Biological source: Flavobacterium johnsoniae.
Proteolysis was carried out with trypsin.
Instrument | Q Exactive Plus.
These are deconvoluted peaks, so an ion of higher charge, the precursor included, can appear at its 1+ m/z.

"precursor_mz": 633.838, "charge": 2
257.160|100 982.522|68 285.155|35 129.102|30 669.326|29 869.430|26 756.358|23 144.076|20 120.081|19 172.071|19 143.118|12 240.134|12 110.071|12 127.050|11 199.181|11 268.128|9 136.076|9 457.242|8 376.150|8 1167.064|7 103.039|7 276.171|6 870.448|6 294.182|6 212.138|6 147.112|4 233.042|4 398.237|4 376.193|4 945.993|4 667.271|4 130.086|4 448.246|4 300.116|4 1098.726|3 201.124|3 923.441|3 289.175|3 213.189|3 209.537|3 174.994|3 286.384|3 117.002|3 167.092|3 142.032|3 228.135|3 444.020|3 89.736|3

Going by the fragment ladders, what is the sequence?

Converting the precursor at m/z 633.838 (2+) to neutral mass gives 1265.661 Da.

Beginning at water plus a proton (19.018), read the y ions from the C-terminus:
y1 147.112: +128.094 = K
y2 294.182: +147.070 = F
y3 457.242: +163.060 = Y
y5 669.326: +212.084 = perhaps D + P (order unknown)
y6 756.358: +87.032 = S
y7 869.430: +113.072 = L/I
y8 982.522: +113.092 = L/I
From the last y ion up to MH+: 284.15 = perhaps F + H, or Q + R (order unknown)

b series (read from the N-terminus; start 1.007, a proton):
b? 172.071: +171.064 = perhaps G + N (order unknown)
b? 285.155: +113.084 = L/I
b? 398.237: +113.082 = L/I

These singly charged ions give only part of the sequence: [gap 171.064]LLLS[gap 212.084]YFK. Each L may be isoleucine.

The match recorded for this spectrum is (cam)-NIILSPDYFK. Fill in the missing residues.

- (cam)-N: calculated 171.064, observed 171.064
- PD: calculated 212.080, observed 212.084
The peptide's calculated mass is 1265.666 Da.

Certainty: 85%
Peak assignments: imm(F) (120.081), y1-H2O+ (129.102), y1-NH3+ (130.086), imm(Y) (136.076), a1+ (144.076), y1+ (147.112), b1+ (172.071), int(LS) (201.124), a2+ (257.160), b2-NH3+ (268.128), y2-H2O+ (276.171), b2+ (285.155), y2+ (294.182), int(SPD) (300.116), int(PDY) (376.150), b3+ (398.237), y3+ (457.242), y5+ (669.326), y6+ (756.358), y7+ (869.430), y8+ (982.522)